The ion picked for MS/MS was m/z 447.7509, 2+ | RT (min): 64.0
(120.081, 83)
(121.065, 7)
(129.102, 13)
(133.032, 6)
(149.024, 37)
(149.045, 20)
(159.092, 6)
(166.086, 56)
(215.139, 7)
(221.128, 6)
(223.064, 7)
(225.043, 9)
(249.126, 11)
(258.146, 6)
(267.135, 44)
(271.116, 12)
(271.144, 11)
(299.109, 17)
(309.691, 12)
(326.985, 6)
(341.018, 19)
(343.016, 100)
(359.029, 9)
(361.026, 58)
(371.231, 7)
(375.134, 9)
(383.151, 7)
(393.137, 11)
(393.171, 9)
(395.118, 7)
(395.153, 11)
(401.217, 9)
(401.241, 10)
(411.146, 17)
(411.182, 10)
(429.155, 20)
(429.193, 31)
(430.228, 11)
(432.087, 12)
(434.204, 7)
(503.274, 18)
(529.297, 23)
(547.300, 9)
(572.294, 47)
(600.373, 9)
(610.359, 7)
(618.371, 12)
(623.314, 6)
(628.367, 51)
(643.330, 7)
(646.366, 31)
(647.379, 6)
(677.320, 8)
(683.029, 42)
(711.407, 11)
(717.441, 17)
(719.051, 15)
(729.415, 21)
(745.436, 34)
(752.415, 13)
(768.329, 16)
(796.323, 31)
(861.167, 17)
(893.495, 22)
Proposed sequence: KELSAVTF
Confidence: confident
Modifications: none; Formula: C41H67N9O13; Calculated mass: 893.4858 Da; Neutral mass: 893.487 Da
Ion assignments: {"y1+": 166.086, "y2+": 267.135, "b2+": 258.146, "b3+": 371.231, "b5+": 529.297, "b6+": 628.367, "b7+": 729.415, "y2-H2O+": 249.126, "b6-H2O+": 610.359, "b7-H2O+": 711.407, "a6+": 600.373, "imm(F)": 120.081}

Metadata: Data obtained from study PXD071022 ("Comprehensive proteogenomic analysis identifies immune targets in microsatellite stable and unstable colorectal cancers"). The sample was sourced from Homo sapiens. Recorded for this sample: material: primary tumor tissue (large intestine); clinical group: colorectal adenocarcinoma; extract: HLA class I peptides (W6/32 immunoprecipitation). Note that the peptides were measured with no protease digestion. Data were collected on Orbitrap Ascend.